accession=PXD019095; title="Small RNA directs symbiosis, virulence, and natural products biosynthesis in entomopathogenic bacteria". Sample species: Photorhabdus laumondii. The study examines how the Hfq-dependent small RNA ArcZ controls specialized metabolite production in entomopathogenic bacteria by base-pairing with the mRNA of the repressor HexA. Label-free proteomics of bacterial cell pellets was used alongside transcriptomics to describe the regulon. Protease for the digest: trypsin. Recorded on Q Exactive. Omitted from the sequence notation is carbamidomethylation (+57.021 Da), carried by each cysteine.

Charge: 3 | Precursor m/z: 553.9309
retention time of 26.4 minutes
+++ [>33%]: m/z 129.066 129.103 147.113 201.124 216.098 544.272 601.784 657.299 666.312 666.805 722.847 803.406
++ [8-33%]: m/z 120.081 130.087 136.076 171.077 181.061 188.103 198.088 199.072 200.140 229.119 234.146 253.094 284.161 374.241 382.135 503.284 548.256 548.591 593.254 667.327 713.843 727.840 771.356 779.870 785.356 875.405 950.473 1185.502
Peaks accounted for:
147.113 y1 +K
374.241 y4 +GGI
503.284 y5 +E
803.406 y7 +HY
950.473 y8 +F
544.272 y9^2 +H
601.784 y10^2 +D
666.312 y11^2 +E
722.847 y12^2 +I
779.870 y13^2 +N
216.098 b2 +TN
129.103 y1-H2O
130.087 y1-NH3
657.299 y11-H2O^2
713.843 y12-H2O^2
771.356 y13-NH3^2
198.088 b2-H2O
199.072 b2-NH3
188.103 a2
548.256 precursor-NH3^3
253.094 internal-DH
382.135 internal-EDH
120.081 F immonium
136.076 Y immonium
548.591 precursor-NH3^3+i
666.805 y11^2+i
Candidate peptides: {"TNIEDHFHYEGGIK": "99%"}
Monoisotopic mass: 1658.7689 Da | Error: +1.2 ppm | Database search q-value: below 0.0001 | Neutral mass: 1658.771 Da | Residues whose order the peaks leave open: H8-Y9, G11-I13